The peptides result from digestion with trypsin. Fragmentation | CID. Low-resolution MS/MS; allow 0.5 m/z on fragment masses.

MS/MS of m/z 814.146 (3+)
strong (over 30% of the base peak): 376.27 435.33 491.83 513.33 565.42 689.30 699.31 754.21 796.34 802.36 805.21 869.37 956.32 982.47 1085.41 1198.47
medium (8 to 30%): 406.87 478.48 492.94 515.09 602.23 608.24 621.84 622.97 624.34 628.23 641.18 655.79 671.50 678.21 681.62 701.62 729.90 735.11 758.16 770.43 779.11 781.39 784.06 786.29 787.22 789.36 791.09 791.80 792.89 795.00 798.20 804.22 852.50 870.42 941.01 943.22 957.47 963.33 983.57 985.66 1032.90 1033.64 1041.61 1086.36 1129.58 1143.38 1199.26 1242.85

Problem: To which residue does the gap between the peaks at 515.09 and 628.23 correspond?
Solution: Peak-to-peak difference 113.14; matches leucine or isoleucine (L/I), residue mass 113.08.

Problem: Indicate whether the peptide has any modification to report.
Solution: Yes. Modification(s): a TMT 6/10/11-plex tag on the N-terminus and a TMT 6/10/11-plex tag on K18.

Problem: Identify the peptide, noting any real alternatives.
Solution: {"[TMT6plex]-DAVIALGIFLIESDLQHK[TMT6plex]": "99%"}

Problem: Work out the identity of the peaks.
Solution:
mz,ion
376.27,y1+
435.33,y5++ or b7++
491.83,b8++
513.33,y2+
515.09,b3+
565.42,b9++
621.84,b10++
628.23,b4+
641.18,y3+
678.21,b11++
699.31,b5+
729.90,y10++
754.21,y4+
786.29,y11++ or b13++
869.37,y5+ or b7+
956.32,y6+
957.47,y6+ 13C
963.33,y15++
982.47,b8+
983.57,b8+ 13C
1032.90,b17++
1085.41,y7+
1086.36,y7+ 13C
1129.58,b9+
1198.47,y8+

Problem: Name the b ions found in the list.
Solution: b3, b4, b5, b8, b9, b10, b11 and b17.